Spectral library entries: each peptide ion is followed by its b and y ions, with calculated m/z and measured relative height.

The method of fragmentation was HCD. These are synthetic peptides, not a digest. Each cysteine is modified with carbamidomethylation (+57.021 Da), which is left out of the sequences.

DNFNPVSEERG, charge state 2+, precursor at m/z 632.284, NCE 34
230.077	56	b2
232.140	5	y2
361.183	11	y3
377.146	9	b3
387.193	13	y7²⁺
444.215	1	y8²⁺
490.226	5	y4
491.188	2	b4
577.258	26	y5
588.241	1	b5
676.326	9	y6
773.379	100	y7
887.422	26	y8
1034.490	7	y9

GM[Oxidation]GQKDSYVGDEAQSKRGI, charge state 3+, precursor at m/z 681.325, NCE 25
205.064	30	b2
262.086	8	b3
280.679	8	y5²⁺
344.709	20	y6²⁺
345.224	21	y3
380.227	71	y7²⁺
390.144	13	b4
442.184	18	b8²⁺
444.749	100	y8²⁺
473.319	21	y4
491.719	9	b9²⁺
502.262	23	y9²⁺
518.239	9	b5
530.773	73	y10²⁺
560.352	71	y5
577.743	22	b11²⁺
580.307	41	y11²⁺
633.266	16	b6
642.264	22	b12²⁺
661.839	12	y12²⁺
677.783	12	b13²⁺
688.410	83	y6
705.355	27	y13²⁺
720.298	19	b7
759.447	51	y7
762.868	57	y14²⁺
826.916	62	y15²⁺
883.361	65	b8
888.490	34	y8
890.945	11	y16²⁺
919.456	84	y17²⁺
982.430	28	b9
1060.538	74	y10
1154.478	31	b11
1159.607	14	y11
1283.521	11	b12

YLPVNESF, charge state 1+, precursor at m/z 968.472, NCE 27
166.086	2	y1
253.118	4	y2
277.155	10	b2
374.207	9	b3
382.161	3	y3
473.276	3	b4
496.204	10	y4
587.319	3	b5
595.272	1	y5
692.325	100	y6
716.361	7	b6
803.393	2	b7
805.409	3	y7

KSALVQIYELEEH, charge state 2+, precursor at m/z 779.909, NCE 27
156.077	100	y1
216.134	10	b2
285.119	36	y2
287.171	8	b3
400.255	23	b4
414.162	20	y3
499.324	40	b5
516.790	3	b9²⁺
527.246	20	y4
573.332	2	b10²⁺
580.285	1	y9²⁺
627.382	15	b6
637.853	2	b11²⁺
656.289	16	y5
672.346	1	y11²⁺
715.862	1	y12²⁺
740.466	28	b7
819.352	46	y6
903.530	9	b8
932.436	24	y7
1032.572	14	b9
1060.495	35	y8
1145.656	11	b10
1159.563	25	y9
1272.647	8	y10
1274.699	16	b11
1343.684	8	y11
1403.742	19	b12
1430.716	8	y12